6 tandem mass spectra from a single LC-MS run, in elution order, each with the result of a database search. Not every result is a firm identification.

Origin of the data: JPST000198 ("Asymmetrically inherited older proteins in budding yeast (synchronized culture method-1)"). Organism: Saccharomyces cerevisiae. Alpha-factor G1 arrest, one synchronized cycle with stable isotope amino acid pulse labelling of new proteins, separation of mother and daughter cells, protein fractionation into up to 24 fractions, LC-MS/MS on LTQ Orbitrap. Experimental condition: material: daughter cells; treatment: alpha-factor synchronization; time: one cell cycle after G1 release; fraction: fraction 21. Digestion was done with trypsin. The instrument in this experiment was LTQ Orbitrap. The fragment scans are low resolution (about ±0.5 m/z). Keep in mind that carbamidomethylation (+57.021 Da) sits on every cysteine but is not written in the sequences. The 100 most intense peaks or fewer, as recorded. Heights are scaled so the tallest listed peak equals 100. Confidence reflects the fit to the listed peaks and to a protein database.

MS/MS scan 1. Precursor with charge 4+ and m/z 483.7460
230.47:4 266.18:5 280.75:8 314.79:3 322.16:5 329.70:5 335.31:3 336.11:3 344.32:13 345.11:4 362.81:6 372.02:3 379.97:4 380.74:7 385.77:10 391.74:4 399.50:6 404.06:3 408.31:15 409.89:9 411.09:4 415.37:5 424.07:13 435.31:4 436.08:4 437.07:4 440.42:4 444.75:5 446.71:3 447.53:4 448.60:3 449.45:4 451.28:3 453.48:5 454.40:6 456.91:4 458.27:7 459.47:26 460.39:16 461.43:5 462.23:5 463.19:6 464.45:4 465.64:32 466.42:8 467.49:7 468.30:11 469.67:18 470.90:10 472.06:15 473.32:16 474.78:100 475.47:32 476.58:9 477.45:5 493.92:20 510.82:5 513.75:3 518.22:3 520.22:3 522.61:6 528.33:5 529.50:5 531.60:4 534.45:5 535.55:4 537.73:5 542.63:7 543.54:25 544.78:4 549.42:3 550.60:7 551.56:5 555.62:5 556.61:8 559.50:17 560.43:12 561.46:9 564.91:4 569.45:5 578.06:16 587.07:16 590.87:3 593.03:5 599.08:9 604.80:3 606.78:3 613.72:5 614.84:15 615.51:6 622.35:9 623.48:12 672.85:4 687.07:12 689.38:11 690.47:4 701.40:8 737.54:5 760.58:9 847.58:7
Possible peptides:
  HKGHAGVQGNVSAETHFR - very high
Intensity explained: 27%
Protein's organism: Saccharomyces cerevisiae
Labelled peaks:
y4^2	280.75
b7^2	344.32
b8^2	408.31
y3	459.47
y13^3	468.30
b10^2	493.92
b11^2	543.54
y10^2	559.50
b12-H2O^2	578.06
b12^2 or b17^3	587.07
b13^2	622.35
y11^2	623.48
b14^2	687.07
y5	689.38
y5 isotope	690.47
y6	760.58
y7	847.58

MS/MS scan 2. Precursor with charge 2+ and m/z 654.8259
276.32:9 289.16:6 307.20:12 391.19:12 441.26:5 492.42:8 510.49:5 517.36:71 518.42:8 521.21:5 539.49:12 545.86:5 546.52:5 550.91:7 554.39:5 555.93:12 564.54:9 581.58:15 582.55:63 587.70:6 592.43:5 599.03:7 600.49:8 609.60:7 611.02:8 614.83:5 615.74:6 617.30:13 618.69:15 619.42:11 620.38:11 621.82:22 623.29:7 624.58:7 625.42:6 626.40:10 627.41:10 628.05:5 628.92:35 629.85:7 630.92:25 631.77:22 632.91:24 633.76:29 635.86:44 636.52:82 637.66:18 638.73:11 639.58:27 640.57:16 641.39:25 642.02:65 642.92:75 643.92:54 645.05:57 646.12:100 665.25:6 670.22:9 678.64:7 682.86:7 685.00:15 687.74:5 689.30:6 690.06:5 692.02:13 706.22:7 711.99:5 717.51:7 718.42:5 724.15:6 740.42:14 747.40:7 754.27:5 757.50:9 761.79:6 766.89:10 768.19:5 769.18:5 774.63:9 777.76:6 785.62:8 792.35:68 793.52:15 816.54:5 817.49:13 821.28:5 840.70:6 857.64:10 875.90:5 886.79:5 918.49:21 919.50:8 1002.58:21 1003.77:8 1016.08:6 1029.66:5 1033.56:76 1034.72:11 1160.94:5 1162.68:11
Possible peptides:
  FKDTYHPICK - very high
Intensity explained: 30%
Protein's organism: Saccharomyces cerevisiae
Labelled peaks:
b2	276.32
y2-H2O	289.16
y2	307.20
b3	391.19
b4	492.42
y4	517.36
y4 isotope	518.42
y9^2	581.58
a5	627.41
p-H2O^2	646.12
b6	792.35
b6 isotope	793.52
y6	817.49
y7	918.49
y7 isotope	919.50
b8	1002.58
b8 isotope	1003.77
y8	1033.56
y8 isotope	1034.72
b9	1162.68

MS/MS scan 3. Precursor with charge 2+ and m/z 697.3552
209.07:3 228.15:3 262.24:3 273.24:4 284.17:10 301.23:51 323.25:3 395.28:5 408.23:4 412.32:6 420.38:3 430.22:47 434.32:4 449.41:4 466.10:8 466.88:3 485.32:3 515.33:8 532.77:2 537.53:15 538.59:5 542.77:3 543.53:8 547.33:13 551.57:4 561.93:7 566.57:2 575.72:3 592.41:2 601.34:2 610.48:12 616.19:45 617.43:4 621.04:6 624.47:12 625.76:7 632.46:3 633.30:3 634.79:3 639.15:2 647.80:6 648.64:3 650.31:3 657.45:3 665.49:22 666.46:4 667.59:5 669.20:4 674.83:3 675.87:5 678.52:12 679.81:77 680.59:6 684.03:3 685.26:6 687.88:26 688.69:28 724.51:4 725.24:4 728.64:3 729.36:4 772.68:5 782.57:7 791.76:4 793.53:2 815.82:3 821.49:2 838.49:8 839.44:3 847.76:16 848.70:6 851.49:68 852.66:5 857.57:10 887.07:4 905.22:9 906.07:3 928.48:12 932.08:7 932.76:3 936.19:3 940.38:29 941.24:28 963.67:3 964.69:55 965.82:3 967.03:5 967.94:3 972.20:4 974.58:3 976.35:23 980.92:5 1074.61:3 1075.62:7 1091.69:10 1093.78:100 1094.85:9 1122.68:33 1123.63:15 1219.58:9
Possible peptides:
  YHEIWQAYKR - very high
Intensity explained: 52%
Protein's organism: Saccharomyces cerevisiae
Labelled peaks:
a2	273.24
b2	301.23
b3-H2O	412.32
b3	430.22
y3-NH3	449.41
a4	515.33
y4	537.53
y4 isotope	538.59
b4	543.53
y8^2	547.33
b9^2	610.48
y9^2	616.19
y5	665.49
y5 isotope	666.46
p-H2O^2	688.69
b5	729.36
y6	851.49
y6 isotope	852.66
b6	857.57
b7	928.48
y7	964.69
y7 isotope	965.82
b8-NH3	1074.61
y8-H2O	1075.62
b8	1091.69
y8	1093.78
y8 isotope	1094.85
b9	1219.58

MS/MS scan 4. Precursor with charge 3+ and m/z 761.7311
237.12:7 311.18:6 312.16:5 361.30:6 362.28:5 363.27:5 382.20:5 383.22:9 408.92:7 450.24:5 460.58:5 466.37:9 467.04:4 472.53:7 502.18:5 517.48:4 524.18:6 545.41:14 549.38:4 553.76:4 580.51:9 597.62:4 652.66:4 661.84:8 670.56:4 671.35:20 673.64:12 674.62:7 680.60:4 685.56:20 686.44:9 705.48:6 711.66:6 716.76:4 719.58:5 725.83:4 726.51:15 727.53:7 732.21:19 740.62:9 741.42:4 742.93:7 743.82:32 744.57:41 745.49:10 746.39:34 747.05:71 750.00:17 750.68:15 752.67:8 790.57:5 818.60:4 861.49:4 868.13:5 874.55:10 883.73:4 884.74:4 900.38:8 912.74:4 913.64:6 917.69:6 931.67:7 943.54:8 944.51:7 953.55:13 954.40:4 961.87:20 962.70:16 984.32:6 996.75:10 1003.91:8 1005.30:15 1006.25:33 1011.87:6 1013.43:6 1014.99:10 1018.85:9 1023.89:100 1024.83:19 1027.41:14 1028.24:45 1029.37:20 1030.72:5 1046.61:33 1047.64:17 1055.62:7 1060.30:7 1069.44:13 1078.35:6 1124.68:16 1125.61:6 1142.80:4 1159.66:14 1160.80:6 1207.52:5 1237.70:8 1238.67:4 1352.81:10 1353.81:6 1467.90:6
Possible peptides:
  RQFIQSNSYIDDNNKVTLK - very high
Intensity explained: 24%
Protein's organism: Saccharomyces cerevisiae
Labelled peaks:
y3	361.30
y4	460.58
y8^2	466.37
b4	545.41
y10^2 or y15^3	580.51
b5	673.64
b5 isotope	674.62
y6-NH3	685.56
y6-NH3 isotope	686.44
y12^2	705.48
b7	874.55
b15^2	912.74
y8-H2O	913.64
y8	931.67
b8-H2O	943.54
y9	1046.61
y9 isotope	1047.64
b18^2	1069.44
b9	1124.68
b9 isotope	1125.61
y10	1159.66
y10 isotope	1160.80
b10	1237.70
b10 isotope	1238.67
b11	1352.81
b11 isotope	1353.81
b12	1467.90

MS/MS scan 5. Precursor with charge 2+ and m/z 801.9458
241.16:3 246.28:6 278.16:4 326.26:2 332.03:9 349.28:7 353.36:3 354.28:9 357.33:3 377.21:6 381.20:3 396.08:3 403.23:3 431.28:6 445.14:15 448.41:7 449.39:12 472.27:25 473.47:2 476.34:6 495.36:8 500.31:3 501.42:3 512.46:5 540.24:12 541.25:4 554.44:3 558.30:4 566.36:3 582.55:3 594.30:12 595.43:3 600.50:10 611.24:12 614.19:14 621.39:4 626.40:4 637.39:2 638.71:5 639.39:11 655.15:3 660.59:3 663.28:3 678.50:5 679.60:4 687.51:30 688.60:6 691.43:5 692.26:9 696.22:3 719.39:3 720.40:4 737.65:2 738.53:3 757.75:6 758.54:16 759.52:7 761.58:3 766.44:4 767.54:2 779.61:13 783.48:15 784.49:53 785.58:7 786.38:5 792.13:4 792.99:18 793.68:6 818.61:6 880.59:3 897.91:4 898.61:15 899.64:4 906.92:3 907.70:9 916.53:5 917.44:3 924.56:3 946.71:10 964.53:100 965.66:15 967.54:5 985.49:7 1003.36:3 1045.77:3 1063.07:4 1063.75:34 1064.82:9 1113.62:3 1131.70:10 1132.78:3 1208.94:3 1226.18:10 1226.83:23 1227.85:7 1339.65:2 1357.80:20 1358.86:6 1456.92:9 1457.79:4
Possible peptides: unidentified

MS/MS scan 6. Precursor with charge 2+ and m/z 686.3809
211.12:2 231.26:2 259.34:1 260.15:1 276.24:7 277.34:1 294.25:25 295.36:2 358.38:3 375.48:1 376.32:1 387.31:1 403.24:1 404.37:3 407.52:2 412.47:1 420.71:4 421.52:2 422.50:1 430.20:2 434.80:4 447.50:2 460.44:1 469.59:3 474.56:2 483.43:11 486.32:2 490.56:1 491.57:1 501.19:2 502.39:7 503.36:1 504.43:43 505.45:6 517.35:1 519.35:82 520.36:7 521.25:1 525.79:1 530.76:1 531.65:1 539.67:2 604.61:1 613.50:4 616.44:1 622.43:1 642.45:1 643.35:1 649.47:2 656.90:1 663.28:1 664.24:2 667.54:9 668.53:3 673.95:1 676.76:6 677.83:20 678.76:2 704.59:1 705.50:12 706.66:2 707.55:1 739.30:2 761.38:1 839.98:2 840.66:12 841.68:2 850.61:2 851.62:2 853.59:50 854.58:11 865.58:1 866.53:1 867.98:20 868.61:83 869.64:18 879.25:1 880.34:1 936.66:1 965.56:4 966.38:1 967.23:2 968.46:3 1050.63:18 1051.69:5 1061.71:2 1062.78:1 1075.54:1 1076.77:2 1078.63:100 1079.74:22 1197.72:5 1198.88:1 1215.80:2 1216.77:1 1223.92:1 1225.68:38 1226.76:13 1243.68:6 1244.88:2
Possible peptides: no confident match